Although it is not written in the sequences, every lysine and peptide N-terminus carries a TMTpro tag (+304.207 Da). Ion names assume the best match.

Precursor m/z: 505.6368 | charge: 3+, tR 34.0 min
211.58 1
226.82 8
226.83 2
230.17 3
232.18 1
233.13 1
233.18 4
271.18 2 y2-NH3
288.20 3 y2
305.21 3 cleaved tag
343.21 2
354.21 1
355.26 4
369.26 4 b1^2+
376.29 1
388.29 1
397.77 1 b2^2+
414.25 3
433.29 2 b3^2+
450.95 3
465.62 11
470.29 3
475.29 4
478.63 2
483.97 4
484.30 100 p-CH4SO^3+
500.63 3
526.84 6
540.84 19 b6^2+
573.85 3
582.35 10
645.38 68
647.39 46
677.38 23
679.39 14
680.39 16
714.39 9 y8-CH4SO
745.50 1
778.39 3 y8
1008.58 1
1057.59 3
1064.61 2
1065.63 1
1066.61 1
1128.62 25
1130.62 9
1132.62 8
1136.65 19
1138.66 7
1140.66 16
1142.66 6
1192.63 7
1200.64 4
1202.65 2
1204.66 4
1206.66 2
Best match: KGASGAM(ox)IR
Conf.: strong
Chemical formula: C52[13C]14H117N15[15N]4O18S; Theoretical neutral mass: 1513.8896 Da; Precursor error: -0.7 ppm; Matched intensity: 29%; Bonds covered: 5 of 8; Protein's organism: Bdellovibrio bacteriovorus; Neutral mass: 1513.889 Da

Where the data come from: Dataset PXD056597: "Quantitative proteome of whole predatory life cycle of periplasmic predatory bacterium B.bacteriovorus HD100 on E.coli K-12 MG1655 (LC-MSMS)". The biological material was derived from Bdellovibrio bacteriovorus HD100. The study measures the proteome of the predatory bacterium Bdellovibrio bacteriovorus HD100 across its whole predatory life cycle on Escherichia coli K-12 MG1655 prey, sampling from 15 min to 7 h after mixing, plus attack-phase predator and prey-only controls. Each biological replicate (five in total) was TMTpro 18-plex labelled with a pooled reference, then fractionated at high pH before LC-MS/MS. Sample conditions: strain: HD100 and K-12 MG1655; material: cell pellet; genotype: wild type; medium: Ca/HEPES buffer. Proteins were cut into peptides with trypsin. Acquired on Orbitrap Fusion Lumos.